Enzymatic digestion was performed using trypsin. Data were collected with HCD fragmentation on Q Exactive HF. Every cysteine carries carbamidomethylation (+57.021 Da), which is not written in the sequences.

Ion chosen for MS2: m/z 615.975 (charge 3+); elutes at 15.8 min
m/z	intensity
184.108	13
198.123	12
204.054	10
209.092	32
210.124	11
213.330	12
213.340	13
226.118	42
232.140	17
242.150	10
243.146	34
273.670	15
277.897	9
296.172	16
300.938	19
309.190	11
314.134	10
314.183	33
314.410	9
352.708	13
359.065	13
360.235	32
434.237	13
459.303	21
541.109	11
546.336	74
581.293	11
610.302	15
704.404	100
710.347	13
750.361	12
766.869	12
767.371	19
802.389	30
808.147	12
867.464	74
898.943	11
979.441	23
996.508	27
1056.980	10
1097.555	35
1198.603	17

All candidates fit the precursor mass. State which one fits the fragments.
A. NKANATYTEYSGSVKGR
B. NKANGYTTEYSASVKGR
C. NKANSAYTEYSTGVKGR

Answer: B

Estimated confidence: 0.99
Interpreted peaks:
226.118,b2-NH3+
232.140,y2+
243.146,b2+
273.670,y5++
296.172,b3-H2O+
309.190,y6++
314.183,b3+
352.708,y7++
360.235,y3+
434.237,y8++
459.303,y4+
546.336,y5+
610.302,precursor-NH3+++
704.404,y7+
766.869,y14++
767.371,y14++ iso1
802.389,y15++
867.464,y8+
979.441,b9+
996.508,y9+
1097.555,y10+
1198.603,y11+